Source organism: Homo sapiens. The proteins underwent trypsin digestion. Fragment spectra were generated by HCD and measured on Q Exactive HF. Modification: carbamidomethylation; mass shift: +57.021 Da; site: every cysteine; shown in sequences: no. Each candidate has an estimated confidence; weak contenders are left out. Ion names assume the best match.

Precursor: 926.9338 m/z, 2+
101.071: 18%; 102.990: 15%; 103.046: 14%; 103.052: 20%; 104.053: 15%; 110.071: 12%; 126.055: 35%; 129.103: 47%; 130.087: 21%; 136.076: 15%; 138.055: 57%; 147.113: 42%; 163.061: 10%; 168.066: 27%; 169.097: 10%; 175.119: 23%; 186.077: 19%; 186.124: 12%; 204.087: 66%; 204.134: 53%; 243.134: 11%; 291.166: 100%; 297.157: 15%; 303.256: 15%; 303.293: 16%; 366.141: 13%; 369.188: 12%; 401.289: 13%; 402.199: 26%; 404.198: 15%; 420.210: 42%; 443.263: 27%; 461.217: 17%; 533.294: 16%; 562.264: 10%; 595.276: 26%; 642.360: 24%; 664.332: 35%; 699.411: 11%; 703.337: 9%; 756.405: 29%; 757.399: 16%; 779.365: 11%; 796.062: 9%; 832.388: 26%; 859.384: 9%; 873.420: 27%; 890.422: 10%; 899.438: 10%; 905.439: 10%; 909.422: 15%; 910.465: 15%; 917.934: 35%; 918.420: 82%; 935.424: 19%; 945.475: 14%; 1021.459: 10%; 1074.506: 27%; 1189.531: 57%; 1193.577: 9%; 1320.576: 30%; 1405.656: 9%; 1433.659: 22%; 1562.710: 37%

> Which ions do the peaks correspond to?
ion	m/z
immonium M	104.053
y1-H2O	129.103
y1-NH3	130.087
y1	147.113
y2-H2O	186.124
y2	204.134
internal EL	243.134
y3	291.166
y4-H2O	402.199
y4	420.210
y5	533.294
b10^2	595.276
y6	664.332
b6	703.337
y7	779.365
b7	832.388
precursor-H2O^2	917.934
precursor-NH3^2	918.420
b8	945.475
b9	1074.506
b10	1189.531
b11	1320.576
a12	1405.656
b12	1433.659
b13	1562.710

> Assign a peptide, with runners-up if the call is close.
RTTTNEELEDMLESGK, probability 0.99

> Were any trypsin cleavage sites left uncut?
1 missed: after R1.

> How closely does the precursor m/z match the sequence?
Error in ppm: +0.6 (calculated m/z 926.9333).

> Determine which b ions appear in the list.
b6, b7, b8, b9, b10, b11, b12 and b13.

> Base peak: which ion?
It is y3 at m/z 291.166: the last 3 residues (SGK), charge 1+.